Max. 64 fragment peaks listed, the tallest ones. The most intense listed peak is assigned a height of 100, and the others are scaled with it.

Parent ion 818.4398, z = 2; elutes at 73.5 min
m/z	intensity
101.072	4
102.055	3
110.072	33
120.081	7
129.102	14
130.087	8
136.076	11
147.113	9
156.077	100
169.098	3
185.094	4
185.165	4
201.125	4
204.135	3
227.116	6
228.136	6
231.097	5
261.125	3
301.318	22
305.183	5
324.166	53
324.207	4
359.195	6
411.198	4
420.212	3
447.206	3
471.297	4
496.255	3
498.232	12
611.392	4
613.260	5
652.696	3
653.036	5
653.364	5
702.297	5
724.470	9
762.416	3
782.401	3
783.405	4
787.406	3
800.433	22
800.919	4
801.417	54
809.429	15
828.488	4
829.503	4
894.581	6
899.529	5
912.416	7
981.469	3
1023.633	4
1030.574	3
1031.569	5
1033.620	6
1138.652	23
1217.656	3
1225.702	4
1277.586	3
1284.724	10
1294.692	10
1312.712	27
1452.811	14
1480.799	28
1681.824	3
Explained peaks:
156.077	y1 +H
227.116	y2 +A
324.166	y3 +P
411.198	y4 +S
498.232	y5 +S
613.260	y6 +D
912.416	y9 +GLE
611.392	b5
724.470	b6 +L
894.581	b8 +GL
1023.633	b9 +E
1138.652	b10 +D
1225.702	b11 +S
1312.712	b12 +S
1480.799	b14 +PA
1294.692	b12-H2O
185.165	a2
1284.724	a12
1452.811	a14
809.429	prec-H2O^2
169.098	internal PA
185.094	internal SP
102.055	Imm-E
110.072	Imm-H
Shortlist:
- LVRELLGLEDSSPAH (99%)
Modified residues: none
Formula: C71H118N20O24
Explained intensity: 58%
Protein: PiggyBac transposable element-derived protein 5 (Pgbd5, D3YZI9)
Residues: 509-523
Measured neutral mass: 1634.865 Da
Residues whose order the peaks leave open: L1-L5, G7-L8

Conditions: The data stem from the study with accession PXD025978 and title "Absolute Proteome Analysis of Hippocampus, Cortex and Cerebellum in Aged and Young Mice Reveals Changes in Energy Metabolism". Source species: Mus musculus. The sample: strain: C57BL/10J; extract: SDS lysate, MED FASP LysC and trypsin digest. Proteins were cut into peptides with trypsin. Recorded with HCD fragmentation (instrument: Q Exactive HF).